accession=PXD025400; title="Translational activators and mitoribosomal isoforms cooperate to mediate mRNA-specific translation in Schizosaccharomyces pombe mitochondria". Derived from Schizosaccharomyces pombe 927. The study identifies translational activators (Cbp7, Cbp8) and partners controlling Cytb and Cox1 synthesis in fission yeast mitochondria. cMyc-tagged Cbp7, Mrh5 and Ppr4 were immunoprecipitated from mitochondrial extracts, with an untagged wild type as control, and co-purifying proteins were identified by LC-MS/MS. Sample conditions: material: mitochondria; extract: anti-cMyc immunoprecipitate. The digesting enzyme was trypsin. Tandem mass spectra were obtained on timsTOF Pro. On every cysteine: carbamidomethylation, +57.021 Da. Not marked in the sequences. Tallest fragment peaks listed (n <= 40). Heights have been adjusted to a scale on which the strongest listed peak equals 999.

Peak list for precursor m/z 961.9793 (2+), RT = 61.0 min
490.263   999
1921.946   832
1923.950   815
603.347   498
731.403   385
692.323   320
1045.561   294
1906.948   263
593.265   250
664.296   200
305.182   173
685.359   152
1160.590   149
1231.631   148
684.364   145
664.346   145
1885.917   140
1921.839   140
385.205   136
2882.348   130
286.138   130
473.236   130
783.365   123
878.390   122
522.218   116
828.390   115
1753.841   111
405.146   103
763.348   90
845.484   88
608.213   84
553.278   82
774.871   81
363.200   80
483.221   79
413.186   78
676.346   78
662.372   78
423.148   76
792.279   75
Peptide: VAVDSGYADNSLQIGQTGK
Assignment confidence: 90%
Could also be: none
Mods: none
Bonds covered: 8 of 18
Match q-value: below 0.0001
Protein: Probable electron transfer flavoprotein subunit alpha, mitochondrial (SPAC27D7.06, P78790)
Protein's organism: Schizosaccharomyces pombe
Fragment assignments: y5+ at 490.263; y6+ at 603.347; y7+ at 731.403; b7+ at 692.323; y10+ at 1045.561; y3+ at 305.182; y11+ at 1160.590; y12+ at 1231.631; b4+ at 385.205; internal-AVD at 286.138; y5-NH3+ at 473.236; b9+ at 878.390; internal-DSGY at 423.148